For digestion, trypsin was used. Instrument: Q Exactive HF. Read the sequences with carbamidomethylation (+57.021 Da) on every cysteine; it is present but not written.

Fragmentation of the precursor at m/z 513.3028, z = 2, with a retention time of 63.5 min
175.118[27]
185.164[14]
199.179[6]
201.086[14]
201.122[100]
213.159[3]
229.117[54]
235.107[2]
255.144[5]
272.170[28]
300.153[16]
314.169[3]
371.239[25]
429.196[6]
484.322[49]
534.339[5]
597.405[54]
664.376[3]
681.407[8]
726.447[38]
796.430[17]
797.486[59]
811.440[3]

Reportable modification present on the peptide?
Modifications to report: none.

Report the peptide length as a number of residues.
9 amino acid residues.

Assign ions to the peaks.
175.118 = y(1) +R, 272.170 = y(2) +P, 371.239 = y(3) +V, 484.322 = y(4) +L, 597.405 = y(5) +L, 726.447 = y(6) +E, 797.486 = y(7) +A, 229.117 = b(2) +DL, 300.153 = b(3) +A, 429.196 = b(4) +E, 255.144 = y(2)-NH3, 201.122 = a(2), 185.164 = int(LV-CO), 201.086 = int(AE), 213.159 = int(LV), 314.169 = int(LAE)

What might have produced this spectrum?
DLAELLVPR (99%)

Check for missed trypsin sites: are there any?
There are none.

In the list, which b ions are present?
b2, b3 and b4.

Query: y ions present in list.
y1, y2, y3, y4, y5, y6 and y7.